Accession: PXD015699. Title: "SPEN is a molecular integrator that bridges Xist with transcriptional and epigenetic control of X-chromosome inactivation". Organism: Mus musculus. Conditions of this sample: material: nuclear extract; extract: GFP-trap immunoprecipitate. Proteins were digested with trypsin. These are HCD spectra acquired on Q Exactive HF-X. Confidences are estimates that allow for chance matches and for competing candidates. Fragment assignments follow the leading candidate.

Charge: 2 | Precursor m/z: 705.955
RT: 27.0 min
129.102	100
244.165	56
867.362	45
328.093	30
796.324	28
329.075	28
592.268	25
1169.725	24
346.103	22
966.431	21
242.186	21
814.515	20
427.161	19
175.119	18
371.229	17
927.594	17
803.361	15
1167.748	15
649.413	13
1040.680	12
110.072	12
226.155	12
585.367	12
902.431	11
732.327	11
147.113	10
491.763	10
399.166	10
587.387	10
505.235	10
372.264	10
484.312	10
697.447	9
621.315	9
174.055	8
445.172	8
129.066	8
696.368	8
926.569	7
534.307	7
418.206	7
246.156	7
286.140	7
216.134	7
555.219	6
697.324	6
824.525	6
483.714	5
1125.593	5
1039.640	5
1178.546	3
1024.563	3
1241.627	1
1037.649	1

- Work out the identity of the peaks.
  129.102 is y1-H2O | 244.165 is y2 | 1169.725 is y10 | 242.186 is b2 | 814.515 is y7 | 371.229 is b3 | 927.594 is y8 | 1167.748 is b10 | 649.413 is y11 2+ | 1040.680 is y9 | 226.155 is y2-H2O | 585.367 is y10 2+ | 147.113 is y1 | 587.387 is y5 | 372.264 is y3 | 484.312 is b4 | 697.447 is prec-NH3 2+ | 824.525 is b7

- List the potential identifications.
  LKELINISKKPK
Probability: 0.99

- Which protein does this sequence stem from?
  DNA-directed RNA polymerase II subunit RPB1 (Polr2a, P08775), residues 1124 to 1135.

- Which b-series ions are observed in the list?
  b2, b3, b4, b7 and b10.